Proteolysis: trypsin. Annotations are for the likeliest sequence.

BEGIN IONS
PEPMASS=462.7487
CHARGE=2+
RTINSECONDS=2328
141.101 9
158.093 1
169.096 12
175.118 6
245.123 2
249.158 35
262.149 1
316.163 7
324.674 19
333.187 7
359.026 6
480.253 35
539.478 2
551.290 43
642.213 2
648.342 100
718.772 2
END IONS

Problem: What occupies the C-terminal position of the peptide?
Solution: Arginine, i.e. R.

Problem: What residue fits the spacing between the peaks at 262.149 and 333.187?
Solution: A gap of 71.038 fits alanine (A), residue mass 71.037.

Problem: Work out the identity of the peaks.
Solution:
* 175.118 = y1
* 262.149 = y2
* 333.187 = y3
* 480.253 = y4
* 551.290 = y5
* 648.342 = y6
* 324.674 = y6²⁺
* 158.093 = y1-NH3
* 245.123 = y2-NH3
* 316.163 = y3-NH3
* 249.158 = a2
* 141.101 = internal-PA-CO
* 169.096 = internal-PA

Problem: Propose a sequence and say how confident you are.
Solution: YIPAFASR, near certain, 99%

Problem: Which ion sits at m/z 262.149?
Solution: The peak at m/z 262.149 comes from y2, that is, the last 2 residues (SR), charge 1+.

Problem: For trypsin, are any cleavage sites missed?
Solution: The peptide contains none.

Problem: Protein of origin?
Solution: Serine carboxypeptidase-like 49 (SCPL49, P32826), residues 234 to 241; it is shared, with other genes numbering 1.

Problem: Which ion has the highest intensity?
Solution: The peak at m/z 648.342 is y6: the last 6 residues (PAFASR), charge 1+.